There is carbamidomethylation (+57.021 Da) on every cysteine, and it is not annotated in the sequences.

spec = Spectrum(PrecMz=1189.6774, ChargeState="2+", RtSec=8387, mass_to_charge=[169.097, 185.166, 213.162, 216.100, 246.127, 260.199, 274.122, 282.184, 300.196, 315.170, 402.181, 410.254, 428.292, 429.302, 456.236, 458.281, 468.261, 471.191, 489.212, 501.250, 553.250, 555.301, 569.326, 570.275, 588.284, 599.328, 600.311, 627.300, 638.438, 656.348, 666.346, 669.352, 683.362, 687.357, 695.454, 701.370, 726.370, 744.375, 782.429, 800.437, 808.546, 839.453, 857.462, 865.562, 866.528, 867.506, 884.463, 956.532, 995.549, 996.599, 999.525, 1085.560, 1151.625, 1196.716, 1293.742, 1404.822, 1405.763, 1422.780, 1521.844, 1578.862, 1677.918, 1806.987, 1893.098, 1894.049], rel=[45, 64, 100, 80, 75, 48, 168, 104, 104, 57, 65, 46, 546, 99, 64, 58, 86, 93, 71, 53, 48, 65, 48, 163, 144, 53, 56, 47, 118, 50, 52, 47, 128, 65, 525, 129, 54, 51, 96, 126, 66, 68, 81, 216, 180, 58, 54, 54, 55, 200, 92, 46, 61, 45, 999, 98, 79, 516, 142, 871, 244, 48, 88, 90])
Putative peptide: IVSWSQVGVEPSIMGIGPIPAIK
Confidence in the match: very high
Modifications: none
Error: +13.6 ppm
Share of listed intensity explained: 46%
Source protein: Acetyl-CoA acetyltransferase, cytosolic (ACAT2, Q9BWD1)
Protein positions: 280-302
Observed mass: 2377.340 Da
Order not shown by the fragments: I1-V2, S5-Q6, S12-I13, P18-I19, P20-A21, I22-K23
Ions assigned: 169.097 [int(PA)], 185.166 [a2], 213.162 [b2], 216.100 [int(SQ)], 246.127 [int(SW-28)], 260.199 [y2], 274.122 [int(SW)], 282.184 [b3-18], 300.196 [b3], 315.170 [int(SQV)], 402.181 [int(WSQ)], 428.292 [y4], 468.261 [b4-18], 489.212 [int(SWSQ)], 501.250 [int(WSQV)], 555.301 [b5-18], 599.328 [int(PSIMGI)], 638.438 [y6], 683.362 [b6-18], 695.454 [y7], 701.370 [b6], 782.429 [b7-18], 800.437 [b7], 808.546 [y8], 839.453 [b8-18], 857.462 [b8], 865.562 [y9], 956.532 [b9], 996.599 [y10], 1085.560 [b10], 1196.716 [y12], 1404.822 [y14-18], 1405.763 [y14-17], 1893.098 [y19]

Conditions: The biological source of the sample is Homo sapiens. Sample details: strain: HK-2; material: cells. The sample was digested using trypsin. Instrument: Q Exactive; fragmentation: HCD.